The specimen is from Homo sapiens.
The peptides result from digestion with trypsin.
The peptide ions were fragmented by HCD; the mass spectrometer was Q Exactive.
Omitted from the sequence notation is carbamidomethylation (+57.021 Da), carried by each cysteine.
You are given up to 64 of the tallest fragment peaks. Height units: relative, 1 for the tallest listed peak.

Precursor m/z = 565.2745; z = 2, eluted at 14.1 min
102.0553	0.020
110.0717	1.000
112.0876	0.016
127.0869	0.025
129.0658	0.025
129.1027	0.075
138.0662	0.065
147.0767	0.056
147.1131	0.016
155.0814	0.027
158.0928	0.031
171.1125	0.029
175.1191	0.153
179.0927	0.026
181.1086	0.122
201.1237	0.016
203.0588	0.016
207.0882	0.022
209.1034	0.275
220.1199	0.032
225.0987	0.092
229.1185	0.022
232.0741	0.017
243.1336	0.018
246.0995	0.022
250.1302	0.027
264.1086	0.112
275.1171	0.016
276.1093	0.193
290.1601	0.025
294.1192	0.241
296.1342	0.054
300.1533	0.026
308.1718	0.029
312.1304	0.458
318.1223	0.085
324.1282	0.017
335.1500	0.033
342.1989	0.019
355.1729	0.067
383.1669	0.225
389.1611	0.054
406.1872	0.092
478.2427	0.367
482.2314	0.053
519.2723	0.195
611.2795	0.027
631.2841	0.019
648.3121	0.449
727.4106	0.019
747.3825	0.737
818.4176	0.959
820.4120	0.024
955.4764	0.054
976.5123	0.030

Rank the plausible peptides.
SSHAVELACR (99%)

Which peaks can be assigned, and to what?
mz,ion
175.1191,y1 +R
335.1500,y2 +C
406.1872,y3 +A
519.2723,y4 +L
648.3121,y5 +E
747.3825,y6 +V
818.4176,y7 +A
955.4764,y8 +H
478.2427,y8^2+
312.1304,b3 +SSH
383.1669,b4 +A
482.2314,b5 +V
611.2795,b6 +E
158.0928,y1-17
318.1223,y2-17
389.1611,y3-17
631.2841,y5-17
294.1192,b3-18
147.0767,a2
355.1729,a4
171.1125,internal AV
181.1086,internal HA-28
201.1237,internal VE-28
207.0882,internal SH-18
209.1034,internal HA
225.0987,internal SH
229.1185,internal VE
232.0741,internal AC
243.1336,internal EL
296.1342,internal SHA
300.1533,internal AVE
308.1718,internal HAV
102.0553,Imm-E
110.0717,Imm-H
112.0876,Imm-R-17